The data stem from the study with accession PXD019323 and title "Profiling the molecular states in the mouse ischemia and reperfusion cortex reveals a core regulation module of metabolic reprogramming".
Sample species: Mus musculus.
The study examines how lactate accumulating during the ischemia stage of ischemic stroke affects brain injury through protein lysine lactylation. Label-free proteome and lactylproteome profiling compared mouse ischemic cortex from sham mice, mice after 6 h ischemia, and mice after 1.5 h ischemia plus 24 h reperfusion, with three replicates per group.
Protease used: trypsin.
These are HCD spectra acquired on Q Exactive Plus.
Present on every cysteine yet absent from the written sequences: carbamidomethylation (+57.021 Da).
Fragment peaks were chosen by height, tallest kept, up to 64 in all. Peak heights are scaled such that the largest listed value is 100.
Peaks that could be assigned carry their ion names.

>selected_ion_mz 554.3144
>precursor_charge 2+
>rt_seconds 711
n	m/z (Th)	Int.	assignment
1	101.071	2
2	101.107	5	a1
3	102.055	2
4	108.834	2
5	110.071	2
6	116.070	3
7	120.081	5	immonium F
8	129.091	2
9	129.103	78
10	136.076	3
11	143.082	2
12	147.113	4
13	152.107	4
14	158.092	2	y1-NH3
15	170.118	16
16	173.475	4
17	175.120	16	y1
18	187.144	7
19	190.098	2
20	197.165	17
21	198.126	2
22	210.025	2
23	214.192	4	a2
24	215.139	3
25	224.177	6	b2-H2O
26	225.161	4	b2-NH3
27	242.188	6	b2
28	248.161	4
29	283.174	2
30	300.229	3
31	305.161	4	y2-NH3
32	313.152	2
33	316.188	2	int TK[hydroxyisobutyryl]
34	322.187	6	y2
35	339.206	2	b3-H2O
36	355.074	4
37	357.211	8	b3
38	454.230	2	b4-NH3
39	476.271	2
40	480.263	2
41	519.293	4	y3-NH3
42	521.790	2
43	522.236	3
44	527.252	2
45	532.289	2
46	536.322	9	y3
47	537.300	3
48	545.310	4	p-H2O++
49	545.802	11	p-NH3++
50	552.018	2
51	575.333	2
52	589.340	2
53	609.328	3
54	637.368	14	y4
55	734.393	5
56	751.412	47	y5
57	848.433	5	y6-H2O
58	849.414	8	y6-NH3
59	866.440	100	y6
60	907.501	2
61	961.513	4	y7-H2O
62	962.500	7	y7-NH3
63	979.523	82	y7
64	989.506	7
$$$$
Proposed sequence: KLDNTK[hydroxyisobutyryl]FR (high, 90%)
Mods: hydroxyisobutyrylation on K6; Calculated monoisotopic mass: 1106.6084 Da; Precursor error: +5.3 ppm; Bond coverage: 7 of 7; From protein: Serine/arginine-rich splicing factor 1 (Srsf1, Q6PDM2); Protein positions: 174-181; Organism: Mus musculus; Measured neutral mass: 1106.614 Da; Order taken from the database: none